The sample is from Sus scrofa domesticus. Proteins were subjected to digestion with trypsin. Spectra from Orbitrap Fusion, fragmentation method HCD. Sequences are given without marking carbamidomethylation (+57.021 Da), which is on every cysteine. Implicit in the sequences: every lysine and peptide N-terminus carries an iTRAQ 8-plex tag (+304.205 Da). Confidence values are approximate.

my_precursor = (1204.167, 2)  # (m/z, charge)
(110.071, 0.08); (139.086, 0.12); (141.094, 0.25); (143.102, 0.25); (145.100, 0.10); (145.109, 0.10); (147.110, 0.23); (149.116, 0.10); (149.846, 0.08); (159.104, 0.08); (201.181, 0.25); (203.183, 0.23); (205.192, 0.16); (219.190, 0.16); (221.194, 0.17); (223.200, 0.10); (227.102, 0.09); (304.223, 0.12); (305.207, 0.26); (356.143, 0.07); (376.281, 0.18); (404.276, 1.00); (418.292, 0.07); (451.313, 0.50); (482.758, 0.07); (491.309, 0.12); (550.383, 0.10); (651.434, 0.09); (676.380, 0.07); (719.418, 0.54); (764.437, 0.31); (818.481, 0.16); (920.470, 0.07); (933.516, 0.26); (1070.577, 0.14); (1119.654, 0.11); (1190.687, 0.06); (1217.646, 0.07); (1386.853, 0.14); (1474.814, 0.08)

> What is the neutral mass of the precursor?
2406.319 Da. Working: subtract the proton mass 1.00728 from the m/z, then multiply by 2.

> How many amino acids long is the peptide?
Residues: 16.

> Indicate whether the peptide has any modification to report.
Yes, namely deamidation on N6.

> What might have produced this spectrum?
VSLDVN[Deamidated]HFAPEELTVK - 99%

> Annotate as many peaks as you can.
H immonium (110.071) | internal PE (227.102) | internal PEE (356.143) | a1 (376.281) | b1 (404.276) | y1 (451.313) | b2 (491.309) | y2 (550.383) | y3 (651.434) | b4 (719.418) | b5 (818.481) | b14-H2O++ (920.470) | b6 (933.516) | b7 (1070.577) | y7 (1119.654) | y8 (1190.687) | b8 (1217.646) | y10 (1474.814)